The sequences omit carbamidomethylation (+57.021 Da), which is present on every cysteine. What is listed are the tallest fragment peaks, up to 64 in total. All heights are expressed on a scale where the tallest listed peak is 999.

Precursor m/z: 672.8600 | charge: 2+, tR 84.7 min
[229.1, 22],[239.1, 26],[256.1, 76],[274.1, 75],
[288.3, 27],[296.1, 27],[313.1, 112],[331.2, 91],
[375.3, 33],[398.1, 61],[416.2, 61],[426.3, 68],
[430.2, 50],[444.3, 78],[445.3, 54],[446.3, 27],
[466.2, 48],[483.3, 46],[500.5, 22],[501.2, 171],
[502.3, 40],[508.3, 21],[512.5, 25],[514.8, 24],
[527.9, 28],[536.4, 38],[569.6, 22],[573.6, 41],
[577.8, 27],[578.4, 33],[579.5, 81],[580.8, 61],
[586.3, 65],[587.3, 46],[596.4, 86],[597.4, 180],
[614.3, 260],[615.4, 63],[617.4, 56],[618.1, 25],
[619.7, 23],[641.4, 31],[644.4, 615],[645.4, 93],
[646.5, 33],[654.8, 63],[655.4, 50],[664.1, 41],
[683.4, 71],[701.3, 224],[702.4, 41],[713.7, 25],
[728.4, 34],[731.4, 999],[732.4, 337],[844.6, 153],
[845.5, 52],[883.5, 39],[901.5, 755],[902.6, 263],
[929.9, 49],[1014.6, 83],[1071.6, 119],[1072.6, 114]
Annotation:
| m/z | ion |
|---|---|
| 274.1 | y2 |
| 644.4 | y5 |
| 731.4 | y6 |
| 844.6 | y7 |
| 901.5 | y8 |
| 1014.6 | y9 |
| 331.2 | b4 |
| 444.3 | b5 |
| 501.2 | b6 |
| 614.3 | b7 |
| 701.3 | b8 |
| 1071.6 | b11 |
| 883.5 | y8-H2O |
| 313.1 | b4-H2O |
| 426.3 | b5-H2O |
| 483.3 | b6-H2O |
| 596.4 | b7-H2O |
| 416.2 | a5 |
| 586.3 | a7 |
| 502.3 | b6 13C |
| 615.4 | b7 13C |
| 645.4 | y5 13C |
| 702.4 | b8 13C |
| 732.4 | y6 13C |
| 845.5 | y7 13C |
| 902.6 | y8 13C |
Candidate: GEGSLGLSQLEVR (low) / GEGSLGSLQLEVR (very low)
Neutral mass: 1343.705 Da

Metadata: Species sampled: Canis lupus familiaris. Sample details: strain: MDCK; material: extracellular vesicles from conditioned medium; medium: MEM with 5% exosome-depleted FBS; extract: ultracentrifugation pellet, tryptic digest. Proteins were proteolysed with trypsin. Tandem mass spectra were obtained on LTQ Orbitrap Elite. MS2 resolution: low (0.5 m/z tolerance).